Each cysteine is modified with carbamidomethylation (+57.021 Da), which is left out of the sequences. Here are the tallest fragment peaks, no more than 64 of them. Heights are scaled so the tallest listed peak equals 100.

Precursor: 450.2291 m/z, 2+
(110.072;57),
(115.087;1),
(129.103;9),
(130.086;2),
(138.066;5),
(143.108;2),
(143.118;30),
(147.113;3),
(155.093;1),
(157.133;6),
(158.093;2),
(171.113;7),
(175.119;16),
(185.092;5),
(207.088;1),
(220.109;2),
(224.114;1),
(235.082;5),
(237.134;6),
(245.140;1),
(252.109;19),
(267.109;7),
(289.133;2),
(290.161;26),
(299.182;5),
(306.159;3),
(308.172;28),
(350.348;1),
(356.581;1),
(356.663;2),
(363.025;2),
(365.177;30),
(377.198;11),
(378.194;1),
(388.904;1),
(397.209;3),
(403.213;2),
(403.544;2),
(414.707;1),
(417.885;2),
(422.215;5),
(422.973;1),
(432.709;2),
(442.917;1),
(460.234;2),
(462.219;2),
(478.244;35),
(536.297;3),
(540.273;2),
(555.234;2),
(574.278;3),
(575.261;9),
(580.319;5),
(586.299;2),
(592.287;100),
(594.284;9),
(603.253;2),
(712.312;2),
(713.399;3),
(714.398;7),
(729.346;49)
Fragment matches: y1 +R 175.12 | y2 +M 306.16 | y3 +A 377.20 | y4 +T 478.24 | y5 +N 592.29 | y6 +H 729.35 | y6^2 365.18 | y7^2 +V 414.71 | b2 +AV 171.11 | b3 +H 308.17 | b4 +N 422.22 | y1-NH3 158.09 | y2-NH3 289.13 | y4-H2O 460.23 | y5-H2O 574.28 | y5-NH3 575.26 | y6-NH3^2 356.66 | b3-H2O 290.16 | a2 143.12 | HN-CO internal 224.11 | VH internal 237.13 | HN internal 252.11 | immonium H 110.07
Call: AVHNTAMR
Estimated confidence: very strong
Formula: C36H62N14O11S
Calculated mass: 898.4443 Da
Precursor error: -0.7 ppm
Protein's organism: Homo sapiens
Precursor neutral mass: 898.444 Da
Residues the ladder does not order: none

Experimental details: organism=Homo sapiens. Precursor fragmentation: HCD.